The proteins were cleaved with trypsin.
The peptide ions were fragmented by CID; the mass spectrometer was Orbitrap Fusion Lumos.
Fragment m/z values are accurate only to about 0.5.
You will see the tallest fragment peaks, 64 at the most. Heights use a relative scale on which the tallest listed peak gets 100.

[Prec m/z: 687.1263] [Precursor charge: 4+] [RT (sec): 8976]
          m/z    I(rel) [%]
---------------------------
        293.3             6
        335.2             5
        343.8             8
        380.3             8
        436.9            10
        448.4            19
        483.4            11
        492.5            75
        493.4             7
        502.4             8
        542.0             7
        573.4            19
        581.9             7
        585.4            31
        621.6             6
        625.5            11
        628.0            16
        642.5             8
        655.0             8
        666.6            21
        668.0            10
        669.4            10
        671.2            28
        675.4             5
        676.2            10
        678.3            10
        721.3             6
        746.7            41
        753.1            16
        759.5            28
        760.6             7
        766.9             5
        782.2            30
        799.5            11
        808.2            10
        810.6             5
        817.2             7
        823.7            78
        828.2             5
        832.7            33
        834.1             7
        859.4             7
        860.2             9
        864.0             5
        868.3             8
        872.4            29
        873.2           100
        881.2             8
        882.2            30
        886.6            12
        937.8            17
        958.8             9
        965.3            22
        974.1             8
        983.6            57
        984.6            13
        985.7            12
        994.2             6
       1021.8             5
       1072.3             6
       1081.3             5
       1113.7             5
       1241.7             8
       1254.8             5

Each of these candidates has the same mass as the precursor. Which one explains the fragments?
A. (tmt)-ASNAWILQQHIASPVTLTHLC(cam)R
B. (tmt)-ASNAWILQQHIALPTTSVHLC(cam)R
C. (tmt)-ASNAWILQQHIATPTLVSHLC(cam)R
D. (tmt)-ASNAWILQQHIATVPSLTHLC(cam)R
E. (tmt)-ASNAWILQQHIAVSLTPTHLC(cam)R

D, namely (tmt)-ASNAWILQQHIATVPSLTHLC(cam)R. Ion matches (b and y): 26 for A, 25 for B, 26 for C, 32 for D and 24 for E.

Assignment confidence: 0.99
Marked peaks: 293.3 = y4++, 335.2 = y2, 343.8 = y5++, 436.9 = b6++, 448.4 = y3, 492.5 = y8++, 502.4 = b3, 542.0 = y9++, 573.4 = b4, 585.4 = y4, 625.5 = y16+++, 628.0 = y11++, 669.4 = y5-NH3, 746.7 = b11++, 753.1 = y13++, 759.5 = b5, 760.6 = b5 isotope, 782.2 = b12++, 799.5 = y6, 808.2 = y14-H2O++, 817.2 = y14++, 823.7 = b13-H2O++, 832.7 = b13++, 873.2 = b14-H2O++, 881.2 = y15++, 882.2 = b14++, 886.6 = y7, 937.8 = y16++, 965.3 = b16-H2O++, 974.1 = b16++, 983.6 = y8, 984.6 = y8 isotope, 994.2 = y17++, 1021.8 = b17-H2O++, 1072.3 = b18-H2O++, 1081.3 = b18++, 1113.7 = b8, 1241.7 = b9, 1254.8 = y11